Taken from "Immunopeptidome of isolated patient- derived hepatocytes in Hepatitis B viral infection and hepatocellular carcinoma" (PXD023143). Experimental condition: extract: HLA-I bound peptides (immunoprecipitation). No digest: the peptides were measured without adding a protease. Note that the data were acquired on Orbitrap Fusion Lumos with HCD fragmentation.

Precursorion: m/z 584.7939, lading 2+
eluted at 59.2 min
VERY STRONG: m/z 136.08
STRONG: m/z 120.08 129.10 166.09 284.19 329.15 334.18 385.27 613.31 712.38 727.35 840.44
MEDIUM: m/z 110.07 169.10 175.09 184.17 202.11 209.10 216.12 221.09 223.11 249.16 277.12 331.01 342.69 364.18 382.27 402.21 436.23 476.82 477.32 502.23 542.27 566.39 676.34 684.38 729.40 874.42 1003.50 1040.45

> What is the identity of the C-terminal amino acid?
Phenylalanine (F).

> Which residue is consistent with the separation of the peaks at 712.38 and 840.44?
The residue matching the gap of 128.06 is glutamine (Q), residue mass 128.06.

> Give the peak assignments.
* 110.07 = imm(H)
* 120.08 = imm(F)
* 136.08 = imm(Y)
* 166.09 = y1
* 209.10 = HA internal
* 249.16 = a2
* 329.15 = y2
* 436.23 = QHAV internal
* 542.27 = b4
* 613.31 = b5
* 684.38 = a6
* 712.38 = b6
* 840.44 = b7
* 1003.50 = b8

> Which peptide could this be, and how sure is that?
LYQHAVQYF 99%